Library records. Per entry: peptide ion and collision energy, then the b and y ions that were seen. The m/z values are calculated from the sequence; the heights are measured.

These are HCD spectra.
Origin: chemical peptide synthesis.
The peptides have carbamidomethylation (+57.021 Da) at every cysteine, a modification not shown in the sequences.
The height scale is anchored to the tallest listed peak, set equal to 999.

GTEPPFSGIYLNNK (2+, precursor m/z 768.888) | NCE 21
1. 288.119:10 [b3]
2. 375.199:20 [y3]
3. 488.283:10 [y4]
4. 576.806:10 [y10^2+]
5. 625.332:999 [y11^2+]
6. 629.293:20 [b6]
7. 651.346:30 [y5]
8. 689.854:30 [y12^2+]
9. 716.325:20 [b7]
10. 821.452:30 [y7]
11. 886.430:10 [b9]
12. 908.484:20 [y8]
13. 1152.605:30 [y10]
14. 1249.658:40 [y11]

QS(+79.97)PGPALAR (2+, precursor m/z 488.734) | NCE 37
1. 175.119:340 [y1]
2. 246.156:270 [y2]
3. 264.169:300 [y5^2+]
4. 296.064:90 [b2]
5. 341.206:90 [y7^2+]
6. 359.240:240 [y3]
7. 430.277:230 [y4]
8. 527.330:879 [y5]
9. 584.352:999 [y6]
10. 681.404:729 [y7]

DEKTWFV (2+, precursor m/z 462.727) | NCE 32
1. 118.086:999 [y1]
2. 245.077:170 [b2]
3. 265.155:440 [y2]
4. 373.172:270 [b3]
5. 451.234:80 [y3]
6. 474.219:260 [b4]
7. 660.299:270 [b5]
8. 680.377:180 [y5]
9. 807.367:200 [b6]

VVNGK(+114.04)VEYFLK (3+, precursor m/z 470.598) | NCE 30
1. 147.113:390 [y1]
2. 199.144:490 [b2]
3. 260.197:330 [y2]
4. 313.187:50 [b3]
5. 370.208:30 [b4]
6. 407.265:280 [y3]
7. 520.792:140 [y7^2+]
8. 549.303:470 [y8^2+]
9. 570.329:509 [y4]
10. 606.325:230 [y9^2+]
11. 612.346:90 [b5]
12. 655.859:110 [y10^2+]
13. 699.371:739 [y5]
14. 798.440:999 [y6]
15. 1040.578:80 [y7]
16. 1097.599:180 [y8]
17. 1211.642:20 [y9]

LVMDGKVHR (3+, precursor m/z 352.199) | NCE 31
1. 175.119:749 [y1]
2. 213.160:200 [b2]
3. 270.174:60 [y4^2+]
4. 298.685:659 [y5^2+]
5. 312.178:450 [y2]
6. 356.198:569 [y6^2+]
7. 411.246:819 [y3]
8. 421.719:749 [y7^2+]
9. 539.341:120 [y4]
10. 596.363:709 [y5]
11. 711.390:999 [y6]
12. 842.430:130 [y7]

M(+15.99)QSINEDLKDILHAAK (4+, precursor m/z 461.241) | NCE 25
1. 147.113:71 [y1]
2. 213.627:143 [y4^2+]
3. 218.150:36 [y2]
4. 276.101:285 [b2]
5. 289.187:178 [y3]
6. 326.711:143 [y6^2+]
7. 336.878:749 [y9^3+]
8. 363.133:71 [b3]
9. 375.221:178 [y10^3+]
10. 384.224:143 [y7^2+]
11. 418.235:107 [y11^3+]
12. 426.246:250 [y4]
13. 448.272:250 [y8^2+]
14. 456.249:464 [y12^3+]
15. 476.217:36 [b4]
16. 493.944:285 [y13^3+]
17. 504.814:214 [y9^2+]
18. 518.592:36 [b13^3+]
19. 522.954:571 [y14^3+]
20. 539.330:107 [y5]
21. 562.327:214 [y10^2+]
22. 590.260:36 [b5]
23. 595.772:143 [b10^2+]
24. 626.848:178 [y11^2+]
25. 652.314:71 [b11^2+]
26. 683.870:999 [y12^2+]
27. 740.412:71 [y13^2+]
28. 767.441:71 [y7]
29. 834.330:71 [b7]

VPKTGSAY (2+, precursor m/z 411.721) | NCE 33
1. 182.081:999 [y1]
2. 197.128:60 [b2]
3. 253.118:150 [y2]
4. 325.223:20 [b3]
5. 340.150:20 [y3]
6. 362.187:699 [y7^2+]
7. 426.271:20 [b4]
8. 483.293:20 [b5]
9. 498.219:140 [y5]
10. 570.325:50 [b6]
11. 626.314:380 [y6]
12. 641.362:150 [b7]
13. 723.367:919 [y7]